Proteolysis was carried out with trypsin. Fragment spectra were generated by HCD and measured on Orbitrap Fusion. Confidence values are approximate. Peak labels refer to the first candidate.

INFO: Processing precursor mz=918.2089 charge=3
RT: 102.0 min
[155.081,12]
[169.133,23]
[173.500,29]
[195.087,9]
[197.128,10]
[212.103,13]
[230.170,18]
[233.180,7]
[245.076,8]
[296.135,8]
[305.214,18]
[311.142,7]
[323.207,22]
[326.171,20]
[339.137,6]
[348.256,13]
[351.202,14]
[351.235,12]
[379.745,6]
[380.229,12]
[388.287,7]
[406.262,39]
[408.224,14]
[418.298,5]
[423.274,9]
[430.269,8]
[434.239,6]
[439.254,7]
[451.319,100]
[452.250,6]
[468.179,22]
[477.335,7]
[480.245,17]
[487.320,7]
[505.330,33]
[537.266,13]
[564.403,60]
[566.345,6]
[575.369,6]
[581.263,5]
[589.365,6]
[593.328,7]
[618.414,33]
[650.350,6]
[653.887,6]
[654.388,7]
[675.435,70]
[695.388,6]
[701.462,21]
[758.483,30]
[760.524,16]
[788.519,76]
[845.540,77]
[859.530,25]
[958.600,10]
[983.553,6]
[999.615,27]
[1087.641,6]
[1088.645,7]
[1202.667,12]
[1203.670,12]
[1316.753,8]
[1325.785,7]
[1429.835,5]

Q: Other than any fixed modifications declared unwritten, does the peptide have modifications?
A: Yes, as follows: a TMTpro tag on the N-terminus and a TMTpro tag on K21.

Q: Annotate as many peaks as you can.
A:
| m/z | ion |
|---|---|
| 451.319 | y1 |
| 845.540 | b6 |
| 788.519 | b5 |
| 675.435 | b4 |
| 564.403 | y2 |
| 406.262 | b1 |
| 505.330 | b2 |
| 618.414 | b3 |
| 758.483 | y4 |
| 999.615 | b8 |
| 859.530 | y5 |
| 169.133 | int. PV-CO |
| 701.462 | y3 |
| 326.171 | int. PVE |
| 305.214 | cleaved tag |
| 480.245 | int. PGPVE |
| 760.524 | a5 |
| 351.202 | int. PGPV |
| 212.103 | int. GPG |
| 1203.670 | y8 M+1 |
| 351.235 | y3^2 |
| 155.081 | int. GP |
| 1202.667 | y8 |
| 958.600 | y6 |
| 197.128 | int. PV |
| 195.087 | int. GH |
| 430.269 | y5^2 |
| 296.135 | int. TGH |
| 245.076 | int. DE |
| 593.328 | y8-NH3^2 |
| 1088.645 | y7 M+1 |
| 439.254 | int. PVEL |
| 477.335 | a2 |
| 487.320 | b2-H2O |
| 1087.641 | y7 |
| 379.745 | y4^2 |

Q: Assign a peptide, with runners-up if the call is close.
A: [+304.2071]-TVLGIGPGPVELIDEVTGHLK[+304.2071], probability 99%

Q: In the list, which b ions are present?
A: b1, b2, b3, b4, b5, b6 and b8.

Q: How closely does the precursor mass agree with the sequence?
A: The calculated m/z is 918.2083, so the error is +0.6 ppm.

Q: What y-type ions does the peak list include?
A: y1, y2, y3, y4, y5, y6, y7 and y8.